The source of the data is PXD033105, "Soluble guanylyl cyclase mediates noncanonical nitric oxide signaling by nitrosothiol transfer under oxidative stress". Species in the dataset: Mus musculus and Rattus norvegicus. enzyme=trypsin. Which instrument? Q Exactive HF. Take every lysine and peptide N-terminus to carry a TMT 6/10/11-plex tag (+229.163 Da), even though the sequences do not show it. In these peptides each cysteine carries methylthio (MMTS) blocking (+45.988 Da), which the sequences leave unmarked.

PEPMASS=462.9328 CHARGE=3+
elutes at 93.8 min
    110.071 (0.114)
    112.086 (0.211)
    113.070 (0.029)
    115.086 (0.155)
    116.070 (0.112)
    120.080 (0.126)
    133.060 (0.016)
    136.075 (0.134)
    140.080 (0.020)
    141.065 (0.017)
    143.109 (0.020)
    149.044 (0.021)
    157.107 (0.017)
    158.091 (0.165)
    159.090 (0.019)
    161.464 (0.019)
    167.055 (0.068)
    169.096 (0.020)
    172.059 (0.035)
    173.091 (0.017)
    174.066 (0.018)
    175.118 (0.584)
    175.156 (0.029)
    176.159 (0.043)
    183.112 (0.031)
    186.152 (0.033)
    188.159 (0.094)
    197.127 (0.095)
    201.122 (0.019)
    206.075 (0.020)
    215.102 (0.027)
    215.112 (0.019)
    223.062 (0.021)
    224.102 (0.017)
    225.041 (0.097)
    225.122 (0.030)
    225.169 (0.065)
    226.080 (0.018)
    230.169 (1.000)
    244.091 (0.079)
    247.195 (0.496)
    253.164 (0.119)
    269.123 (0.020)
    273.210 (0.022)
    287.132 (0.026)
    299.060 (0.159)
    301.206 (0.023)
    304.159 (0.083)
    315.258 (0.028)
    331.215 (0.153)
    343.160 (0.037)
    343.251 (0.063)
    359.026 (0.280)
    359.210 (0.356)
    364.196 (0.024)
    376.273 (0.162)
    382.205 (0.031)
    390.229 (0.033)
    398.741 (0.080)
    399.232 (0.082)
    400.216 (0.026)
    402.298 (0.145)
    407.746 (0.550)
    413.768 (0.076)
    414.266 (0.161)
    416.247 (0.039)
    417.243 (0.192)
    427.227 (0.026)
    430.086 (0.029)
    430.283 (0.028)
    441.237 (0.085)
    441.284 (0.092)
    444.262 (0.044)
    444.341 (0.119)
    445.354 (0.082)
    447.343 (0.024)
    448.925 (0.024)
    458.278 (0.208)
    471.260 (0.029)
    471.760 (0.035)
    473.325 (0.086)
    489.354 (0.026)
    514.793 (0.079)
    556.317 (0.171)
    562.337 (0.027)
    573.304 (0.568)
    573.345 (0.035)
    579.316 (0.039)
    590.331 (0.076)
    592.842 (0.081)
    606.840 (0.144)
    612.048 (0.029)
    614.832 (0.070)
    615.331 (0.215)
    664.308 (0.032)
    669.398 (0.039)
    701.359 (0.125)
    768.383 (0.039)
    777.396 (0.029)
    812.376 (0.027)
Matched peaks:
230.169	cleaved tag
175.118	y1
573.304	b3
407.746	y6^2+
359.210	b1
112.086	imm R-NH3
458.278	b2
417.243	y3
556.317	y4-NH3
158.091	y1-NH3
331.215	a1
606.840	b8^2+
701.359	b4
304.159	y2
399.232	y3-H2O
398.741	y6-H2O^2+
514.793	y8^2+
669.398	y5-NH3
343.160	internal-VDQ
573.345	y4
430.283	a2
287.132	y2-NH3
400.216	y3-NH3
157.107	y1-H2O
Peptide candidates:
#1 EVDQLRLER - 0.99
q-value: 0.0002; Measured neutral mass: 1385.777 Da; Residues the ladder does not order: none